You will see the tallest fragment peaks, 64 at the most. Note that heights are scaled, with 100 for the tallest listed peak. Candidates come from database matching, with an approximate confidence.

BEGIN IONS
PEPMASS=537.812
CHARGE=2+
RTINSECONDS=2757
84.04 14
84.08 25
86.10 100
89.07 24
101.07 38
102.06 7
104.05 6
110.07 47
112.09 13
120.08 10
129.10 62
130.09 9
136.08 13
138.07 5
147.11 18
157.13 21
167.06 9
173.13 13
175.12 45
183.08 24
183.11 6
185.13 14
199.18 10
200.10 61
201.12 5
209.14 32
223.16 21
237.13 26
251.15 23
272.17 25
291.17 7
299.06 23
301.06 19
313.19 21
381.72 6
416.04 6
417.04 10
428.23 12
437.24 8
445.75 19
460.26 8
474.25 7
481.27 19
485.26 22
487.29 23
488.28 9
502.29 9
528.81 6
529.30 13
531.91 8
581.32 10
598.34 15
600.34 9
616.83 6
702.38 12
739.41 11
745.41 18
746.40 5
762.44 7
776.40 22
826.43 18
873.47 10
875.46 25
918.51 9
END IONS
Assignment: LAQFIGNRR [secure]
Calculated mass: 1073.6094 Da | Intensity explained: 39% | Measured neutral mass: 1073.609 Da
Fragment annotation:
imm(L/I) 86.10
y1 175.12
imm(Q) 101.07
y4-NH3 485.26
b3 313.19
a2 157.13
y8²⁺ 481.27
y7²⁺ 445.75
y6-NH3 745.41
y5-NH3 598.34
b2 185.13
imm(Q-NH3) 84.04
prec-NH3²⁺ 529.30
imm(R-NH3) 112.09
y3-NH3 428.23
y7-NH3 873.47
imm(F) 120.08
y4 502.29
b4 460.26
y7-NH3²⁺ 437.24
y6 762.44
y6²⁺ 381.72
prec-H2O²⁺ 528.81

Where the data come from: Species in the dataset: Homo sapiens and Mus musculus. For digestion, trypsin was used. Which instrument? Q Exactive.